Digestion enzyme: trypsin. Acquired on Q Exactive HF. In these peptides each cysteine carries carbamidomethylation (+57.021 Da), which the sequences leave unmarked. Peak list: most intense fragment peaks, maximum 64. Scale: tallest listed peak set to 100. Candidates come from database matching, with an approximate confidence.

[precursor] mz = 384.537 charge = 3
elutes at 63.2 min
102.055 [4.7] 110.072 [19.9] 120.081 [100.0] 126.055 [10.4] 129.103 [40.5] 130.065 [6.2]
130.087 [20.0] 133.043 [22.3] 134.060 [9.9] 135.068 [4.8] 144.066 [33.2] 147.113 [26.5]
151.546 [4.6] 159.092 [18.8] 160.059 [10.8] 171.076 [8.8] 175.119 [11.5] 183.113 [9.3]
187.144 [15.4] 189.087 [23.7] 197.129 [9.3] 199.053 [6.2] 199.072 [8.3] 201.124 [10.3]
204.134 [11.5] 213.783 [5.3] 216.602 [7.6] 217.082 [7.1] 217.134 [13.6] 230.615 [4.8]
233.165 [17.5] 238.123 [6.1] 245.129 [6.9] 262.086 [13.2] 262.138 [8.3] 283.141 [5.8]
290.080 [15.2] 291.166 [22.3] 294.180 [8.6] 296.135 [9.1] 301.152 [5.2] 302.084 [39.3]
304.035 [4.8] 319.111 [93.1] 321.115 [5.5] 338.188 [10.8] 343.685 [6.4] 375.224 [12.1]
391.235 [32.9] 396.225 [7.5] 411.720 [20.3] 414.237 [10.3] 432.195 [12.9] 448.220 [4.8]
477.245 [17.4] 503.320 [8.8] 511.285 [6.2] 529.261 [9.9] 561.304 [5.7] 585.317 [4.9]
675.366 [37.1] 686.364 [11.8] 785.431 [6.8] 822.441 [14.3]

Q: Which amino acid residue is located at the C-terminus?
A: Lysine, symbol K.

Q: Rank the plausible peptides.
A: DTLFGDKLDK (very high)

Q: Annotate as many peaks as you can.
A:
* 120.081 = immonium F
* 129.103 = y1-H2O+
* 130.087 = y1-NH3+
* 147.113 = y1+
* 189.087 = a2+
* 199.072 = b2-H2O+
* 217.082 = b2+
* 262.138 = y2+
* 301.152 = int GDK
* 338.188 = y6++
* 375.224 = y3+
* 411.720 = y7++
* 414.237 = int GDKL
* 448.220 = int FGDK
* 503.320 = y4+
* 675.366 = y6+
* 822.441 = y7+

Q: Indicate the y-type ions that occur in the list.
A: y1, y2, y3, y4, y6 and y7.

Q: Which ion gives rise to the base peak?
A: m/z 120.081, ion immonium F, the immonium ion of phenylalanine.

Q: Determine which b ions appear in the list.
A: b2.